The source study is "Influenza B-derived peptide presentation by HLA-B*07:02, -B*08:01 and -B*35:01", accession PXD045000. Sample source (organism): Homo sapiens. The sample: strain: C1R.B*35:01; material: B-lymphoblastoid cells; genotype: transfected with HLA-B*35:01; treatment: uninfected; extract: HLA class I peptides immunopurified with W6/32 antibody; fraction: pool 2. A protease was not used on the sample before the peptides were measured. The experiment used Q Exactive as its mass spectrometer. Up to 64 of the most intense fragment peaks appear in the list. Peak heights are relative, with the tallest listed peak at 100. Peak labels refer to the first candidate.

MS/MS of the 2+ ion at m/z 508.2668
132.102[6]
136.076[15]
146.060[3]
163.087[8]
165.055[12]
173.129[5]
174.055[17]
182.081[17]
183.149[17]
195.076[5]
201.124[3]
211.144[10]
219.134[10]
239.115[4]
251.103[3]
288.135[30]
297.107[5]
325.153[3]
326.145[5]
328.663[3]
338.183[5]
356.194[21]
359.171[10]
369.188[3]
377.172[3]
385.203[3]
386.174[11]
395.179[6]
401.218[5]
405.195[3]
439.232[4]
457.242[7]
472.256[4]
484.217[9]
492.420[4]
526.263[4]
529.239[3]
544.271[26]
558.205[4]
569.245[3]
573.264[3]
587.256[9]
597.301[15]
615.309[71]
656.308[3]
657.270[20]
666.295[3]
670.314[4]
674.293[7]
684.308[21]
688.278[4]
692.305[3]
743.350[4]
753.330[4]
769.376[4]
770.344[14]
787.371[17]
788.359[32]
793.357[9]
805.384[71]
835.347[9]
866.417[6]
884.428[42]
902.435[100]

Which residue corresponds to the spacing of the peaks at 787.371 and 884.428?
A gap of 97.057 fits proline (P), residue mass 97.053.

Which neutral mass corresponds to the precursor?
1014.519 Da [(m/z − 1.00728) × 2].

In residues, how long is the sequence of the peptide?
11 residues in total.

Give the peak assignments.
132.102 = y1 +L | 457.242 = y5 | 544.271 = y6 +S | 805.384 = y9 +GGF | 902.435 = y10 +P | 211.144 = b2 +LP | 472.256 = b5 +GGF | 787.371 = b9 | 884.428 = b10 +P | 526.263 = y6-18 | 788.359 = y9-17 | 770.344 = b9-17 | 866.417 = b10-18 | 183.149 = a2 | 326.145 = GGNP internal | 359.171 = PGGF internal

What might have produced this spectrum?
LPGGFSGGNPL
Chance of being right: 99%
Lower-ranked matches: -